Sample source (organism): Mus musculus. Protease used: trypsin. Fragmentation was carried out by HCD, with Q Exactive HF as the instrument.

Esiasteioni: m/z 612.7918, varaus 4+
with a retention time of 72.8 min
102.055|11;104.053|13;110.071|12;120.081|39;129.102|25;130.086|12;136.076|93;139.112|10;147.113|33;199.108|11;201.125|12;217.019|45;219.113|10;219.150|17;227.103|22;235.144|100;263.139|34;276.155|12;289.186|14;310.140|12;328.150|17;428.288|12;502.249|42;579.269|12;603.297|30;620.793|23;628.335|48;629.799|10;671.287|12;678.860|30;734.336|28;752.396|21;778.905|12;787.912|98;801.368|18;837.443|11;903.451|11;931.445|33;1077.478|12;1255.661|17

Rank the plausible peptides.
KRDEESSVPETIDDLMTPEEK, probability 0.99

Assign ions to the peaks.
147.113 -> y1, 276.155 -> y2, 502.249 -> y4, 603.297 -> y5, 734.336 -> y6, 1077.478 -> y9, 931.445 -> b8, 579.269 -> b10++, 629.799 -> b11++, 801.368 -> b14++, 129.102 -> y1-H2O, 130.086 -> y1-NH3, 620.793 -> b11-H2O++, 903.451 -> a8, 310.140 -> internal PET-H2O, 328.150 -> internal PET, 671.287 -> internal PETIDD, 102.055 -> imm. E, 104.053 -> imm. M

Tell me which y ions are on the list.
y1, y2, y4, y5, y6 and y9.

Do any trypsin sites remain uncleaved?
The enzyme failed to cut after K1 and R2, giving a count of 2.

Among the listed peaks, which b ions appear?
b8, b10, b11 and b14.